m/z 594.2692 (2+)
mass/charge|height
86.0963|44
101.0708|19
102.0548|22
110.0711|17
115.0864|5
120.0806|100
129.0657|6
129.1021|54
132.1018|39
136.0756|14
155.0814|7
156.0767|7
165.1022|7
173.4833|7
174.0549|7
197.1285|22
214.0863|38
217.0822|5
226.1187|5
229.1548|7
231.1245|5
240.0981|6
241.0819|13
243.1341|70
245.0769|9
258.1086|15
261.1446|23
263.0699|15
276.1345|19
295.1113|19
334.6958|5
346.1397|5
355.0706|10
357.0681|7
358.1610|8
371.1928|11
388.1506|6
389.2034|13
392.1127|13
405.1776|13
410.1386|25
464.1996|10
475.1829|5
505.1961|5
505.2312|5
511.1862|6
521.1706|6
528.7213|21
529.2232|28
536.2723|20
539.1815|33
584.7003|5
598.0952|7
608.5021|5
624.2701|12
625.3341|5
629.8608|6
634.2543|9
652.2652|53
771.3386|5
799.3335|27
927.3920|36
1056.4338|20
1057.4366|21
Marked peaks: 132.1018: y1+ +L | 261.1446: y2+ +E | 389.2034: y3+ +Q | 536.2723: y4+ +F | 295.1113: b2+ +FM[Oxidation] | 410.1386: b3+ +D | 539.1815: b4+ +E | 652.2652: b5+ +I | 799.3335: b6+ +F | 927.3920: b7+ +Q | 1056.4338: b8+ +E | 243.1341: y2-H2O+ | 371.1928: y3-H2O+ | 346.1397: b3-CH4SO+ | 475.1829: b4-CH4SO+ | 521.1706: b4-H2O+ | 634.2543: b5-H2O+ | 511.1862: a4+ | 624.2701: a5+ | 771.3386: a6+ | 217.0822: int. DE-CO | 240.0981: int. QE-H2O | 245.0769: int. DE | 258.1086: int. QE | 263.0699: int. M[Oxidation]D | 276.1345: int. FQ | 358.1610: int. DEI | 392.1127: int. M[Oxidation]DE | 405.1776: int. FQE | 505.1961: int. M[Oxidation]DEI | 505.2312: int. DEIF | 86.0963: imm(L/I) | 101.0708: imm(Q) | 102.0548: imm(E) | 120.0806: imm(F) | 1057.4366: b8+ M+1
Peptide candidates:
#1 FM[Oxidation]DEIFQEL, 0.99
Modified residues: oxidation on M2
Elemental formula: C54H78N10O18S
Precursor mass error: +1.9 ppm
Matched intensity: 69%
Cleavages seen: 7 of 8
Order taken from the database: F1-M2

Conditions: The specimen is from Homo sapiens. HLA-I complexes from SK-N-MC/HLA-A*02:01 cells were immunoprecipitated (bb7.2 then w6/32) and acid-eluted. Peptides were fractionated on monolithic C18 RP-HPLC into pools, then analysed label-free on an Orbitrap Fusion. Conditions of this sample: run type: fraction series; strain: SK-N-MC expressing HLA-A*02:01; material: cells; health: Ewing sarcoma; treatment: interferon gamma; dose: 100 IU/mL; time: 24 h; extract: HLA class I peptides (bb7.2 immunoprecipitation); fraction: 9. A protease was not used on the sample before the peptides were measured. Acquisition details: instrument Orbitrap Fusion, fragmentation HCD.